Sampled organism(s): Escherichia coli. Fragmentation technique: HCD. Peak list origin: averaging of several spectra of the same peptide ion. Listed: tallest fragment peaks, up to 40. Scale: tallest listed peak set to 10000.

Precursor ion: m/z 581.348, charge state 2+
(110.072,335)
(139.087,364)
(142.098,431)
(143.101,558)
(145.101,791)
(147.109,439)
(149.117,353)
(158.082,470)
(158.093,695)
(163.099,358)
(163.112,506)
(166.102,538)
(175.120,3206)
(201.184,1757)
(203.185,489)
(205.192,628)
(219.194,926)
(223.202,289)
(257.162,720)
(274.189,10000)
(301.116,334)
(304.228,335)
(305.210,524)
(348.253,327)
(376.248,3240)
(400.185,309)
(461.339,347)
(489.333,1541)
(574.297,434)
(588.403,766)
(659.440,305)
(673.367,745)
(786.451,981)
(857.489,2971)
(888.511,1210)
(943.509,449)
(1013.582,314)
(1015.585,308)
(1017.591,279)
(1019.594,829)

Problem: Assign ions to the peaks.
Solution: 175.120 -> y1+ +R; 274.189 -> y2+ +V; 574.297 -> y5+ +AND; 673.367 -> y6+ +V; 786.451 -> y7+ +I; 376.248 -> b1+ +[+304.2054]-A; 489.333 -> b2+ +I; 588.403 -> b3+ +V; 659.440 -> b4+ +A; 888.511 -> b6+ +ND; 158.093 -> y1-NH3+; 257.162 -> y2-NH3+; 348.253 -> a1+; 461.339 -> a2+; 301.116 -> AND internal; 400.185 -> VAND internal; 305.210 -> intact tag

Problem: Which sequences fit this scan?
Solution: {"[+304.2054]-AIVANDVR": 0.99}

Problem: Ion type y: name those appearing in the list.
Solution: y1, y2, y5, y6 and y7.

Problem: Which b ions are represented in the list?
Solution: b1, b2, b3, b4 and b6.